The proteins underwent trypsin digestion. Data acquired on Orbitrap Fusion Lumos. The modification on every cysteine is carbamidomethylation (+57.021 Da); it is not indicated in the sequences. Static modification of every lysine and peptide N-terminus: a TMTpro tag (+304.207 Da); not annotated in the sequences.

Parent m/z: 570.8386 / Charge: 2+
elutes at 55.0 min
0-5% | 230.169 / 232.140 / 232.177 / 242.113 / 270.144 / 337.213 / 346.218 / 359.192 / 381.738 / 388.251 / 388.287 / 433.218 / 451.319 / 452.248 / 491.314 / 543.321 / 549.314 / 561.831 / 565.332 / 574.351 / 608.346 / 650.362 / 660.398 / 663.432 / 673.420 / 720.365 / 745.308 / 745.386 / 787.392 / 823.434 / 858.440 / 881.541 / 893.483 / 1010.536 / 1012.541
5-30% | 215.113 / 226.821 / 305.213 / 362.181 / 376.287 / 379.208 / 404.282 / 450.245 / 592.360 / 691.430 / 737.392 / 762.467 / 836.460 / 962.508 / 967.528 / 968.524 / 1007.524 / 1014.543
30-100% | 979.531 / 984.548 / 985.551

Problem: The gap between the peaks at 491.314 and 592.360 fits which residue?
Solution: Here the gap is 101.046, a match for threonine (T) with its residue mass of 101.048.

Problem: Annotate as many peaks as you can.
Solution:
232.140 y2 +GR
379.208 y3 +F
450.245 y4 +A
549.314 y5 +V
650.362 y6 +T
737.392 y7 +S
404.282 b1 +V
491.314 b2 +S
592.360 b3 +T
691.430 b4 +V
762.467 b5 +A
215.113 y2-NH3
362.181 y3-NH3
433.218 y4-NH3
720.365 y7-NH3
574.351 b3-H2O
673.420 b4-H2O
376.287 a1
663.432 a4
561.831 prec-H2O²⁺
359.192 int. STVA
305.213 intact tag

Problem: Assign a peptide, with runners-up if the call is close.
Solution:
#1 VSTVAFGR (prob. 0.99)

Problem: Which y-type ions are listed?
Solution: y2, y3, y4, y5, y6 and y7.

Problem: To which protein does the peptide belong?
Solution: Uncharacterized protein (Bd1601, Q6MMM5), residues 77 to 84.

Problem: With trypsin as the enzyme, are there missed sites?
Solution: Zero.